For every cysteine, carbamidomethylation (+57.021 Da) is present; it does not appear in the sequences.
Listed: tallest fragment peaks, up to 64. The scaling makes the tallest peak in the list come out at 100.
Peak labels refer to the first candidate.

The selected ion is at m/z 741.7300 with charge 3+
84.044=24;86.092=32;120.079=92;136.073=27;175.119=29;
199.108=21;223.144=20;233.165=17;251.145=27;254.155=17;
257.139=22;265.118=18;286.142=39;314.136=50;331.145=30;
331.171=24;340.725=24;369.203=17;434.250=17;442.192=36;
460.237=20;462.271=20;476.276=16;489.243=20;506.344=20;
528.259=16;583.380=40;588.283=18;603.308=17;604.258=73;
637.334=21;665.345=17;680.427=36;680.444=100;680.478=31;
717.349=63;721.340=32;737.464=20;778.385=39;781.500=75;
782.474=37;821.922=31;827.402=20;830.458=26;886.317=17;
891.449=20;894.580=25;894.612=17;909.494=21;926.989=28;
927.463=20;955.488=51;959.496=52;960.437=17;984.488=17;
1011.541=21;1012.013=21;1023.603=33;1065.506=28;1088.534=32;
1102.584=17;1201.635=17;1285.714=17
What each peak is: y1 +R = 175.119; y4 +EAN = 489.243; y5 +D = 604.258; y6 +L = 717.349; y8 +EI = 959.496; y9 +E = 1088.534; y11²⁺ +KL = 665.345; y14²⁺ +SPE = 821.922; y16²⁺ +PL = 926.989; y17²⁺ +G = 955.488; y17³⁺ = 637.334; internal SPE = 314.136; imm. E-H2O = 84.044
Shortlist:
1) LSLGPLSPEKLEEILDEANR (confidence 99%)
Calculated monoisotopic mass: 2222.1794 Da; Backbone bonds with an ion: 10 of 19; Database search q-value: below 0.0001; From protein: Proline/serine-rich coiled-coil protein 1 (PSRC1, Q6PGN9); Species: Homo sapiens; Observed mass: 2222.168 Da; Residues whose order the peaks leave open: L1-L3, P5-L6, S7-E9, K10-L11, E13-I14, E17-N19

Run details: Organism of origin: Homo sapiens. The sample: material: induced pluripotent stem cells; strain: 32R1-P32. The proteins had been digested by trypsin. Source instrument: TripleTOF 5600.